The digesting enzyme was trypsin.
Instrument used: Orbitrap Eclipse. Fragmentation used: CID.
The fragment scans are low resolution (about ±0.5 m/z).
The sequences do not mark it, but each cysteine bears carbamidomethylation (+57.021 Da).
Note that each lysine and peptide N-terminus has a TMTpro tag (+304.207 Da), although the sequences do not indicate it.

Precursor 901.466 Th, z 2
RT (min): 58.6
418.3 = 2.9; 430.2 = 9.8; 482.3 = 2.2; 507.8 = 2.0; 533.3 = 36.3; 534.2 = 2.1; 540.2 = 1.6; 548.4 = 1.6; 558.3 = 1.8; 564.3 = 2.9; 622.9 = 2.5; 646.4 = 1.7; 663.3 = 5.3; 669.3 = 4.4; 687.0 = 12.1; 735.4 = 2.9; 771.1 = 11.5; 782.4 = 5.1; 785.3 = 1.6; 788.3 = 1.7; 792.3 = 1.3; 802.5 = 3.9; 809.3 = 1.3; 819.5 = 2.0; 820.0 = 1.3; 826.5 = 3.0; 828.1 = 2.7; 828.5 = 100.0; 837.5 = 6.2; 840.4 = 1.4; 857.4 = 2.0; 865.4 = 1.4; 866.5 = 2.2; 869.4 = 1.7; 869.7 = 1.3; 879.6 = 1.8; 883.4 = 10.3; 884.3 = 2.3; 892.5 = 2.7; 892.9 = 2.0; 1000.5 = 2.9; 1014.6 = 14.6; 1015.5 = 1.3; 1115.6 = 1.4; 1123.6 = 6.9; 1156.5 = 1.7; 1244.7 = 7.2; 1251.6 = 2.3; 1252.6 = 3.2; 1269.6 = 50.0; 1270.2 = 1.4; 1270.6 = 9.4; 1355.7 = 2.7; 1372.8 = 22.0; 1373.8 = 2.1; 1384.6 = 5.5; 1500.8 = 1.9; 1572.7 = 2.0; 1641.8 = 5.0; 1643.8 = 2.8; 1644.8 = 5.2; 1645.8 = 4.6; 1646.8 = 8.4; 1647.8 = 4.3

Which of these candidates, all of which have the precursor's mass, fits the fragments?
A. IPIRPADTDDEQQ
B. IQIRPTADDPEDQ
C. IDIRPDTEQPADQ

C.

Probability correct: 99%
Fragment ions: 828.5 is b12(2+), 1269.6 is y11, 533.3 is b2, 1372.8 is b9, 1014.6 is b6, 687.0 is b9(2+), 771.1 is b11(2+), 430.2 is y4, 1244.7 is b8, 1384.6 is y12, 669.3 is y6-H2O, 802.5 is b4, 1252.6 is y11-NH3, 735.4 is b10(2+), 1000.5 is y9, 418.3 is b1, 892.5 is parent-H2O(2+), 1355.7 is b9-NH3, 622.9 is b8(2+), 1251.6 is y11-H2O, 1373.8 is b9 M+1, 534.2 is b2 M+1, 558.3 is y5, 646.4 is b3, 1115.6 is b7, 1015.5 is b6 M+1